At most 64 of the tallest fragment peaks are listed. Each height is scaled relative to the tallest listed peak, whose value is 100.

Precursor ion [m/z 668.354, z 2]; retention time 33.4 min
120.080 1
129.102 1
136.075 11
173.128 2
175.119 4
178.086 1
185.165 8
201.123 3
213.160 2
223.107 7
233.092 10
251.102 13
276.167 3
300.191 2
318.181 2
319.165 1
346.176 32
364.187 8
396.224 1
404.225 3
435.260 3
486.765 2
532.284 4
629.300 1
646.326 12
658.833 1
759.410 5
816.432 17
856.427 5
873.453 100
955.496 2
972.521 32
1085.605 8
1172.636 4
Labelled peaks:
y1 175.119
y2 276.167
y3 404.225
y4 532.284
y5 646.326
y6 759.410
y7 816.432
y8 873.453
y9 972.521
y9++ 486.765
y10 1085.605
y11 1172.636
b2 251.102
b3 364.187
y5-NH3 629.300
y8-NH3 856.427
y9-NH3 955.496
b2-H2O 233.092
b3-H2O 346.176
a2 223.107
int. SL-CO 173.128
int. LV-CO 185.165
int. SL 201.123
int. LV 213.160
int. SLV 300.191
imm Y 136.075
Putative peptide: YSLVGGLNQQTR (near certain)
PTMs: none | Cleavages seen: 11 of 11 | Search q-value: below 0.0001 | Measured neutral mass: 1334.693 Da | Residues the ladder does not order: none

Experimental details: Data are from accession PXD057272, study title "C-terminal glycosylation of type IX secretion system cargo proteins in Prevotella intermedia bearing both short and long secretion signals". The sample derives from Prevotella intermedia ATCC 25611 = DSM 20706. Sample details: strain: ATCC 25611; medium: brain-heart infusion and tryptic soy broth with hemin, vitamin K and cysteine; time: 24 h growth. Enzyme: trypsin. Tandem mass spectra were obtained on Orbitrap Fusion Lumos.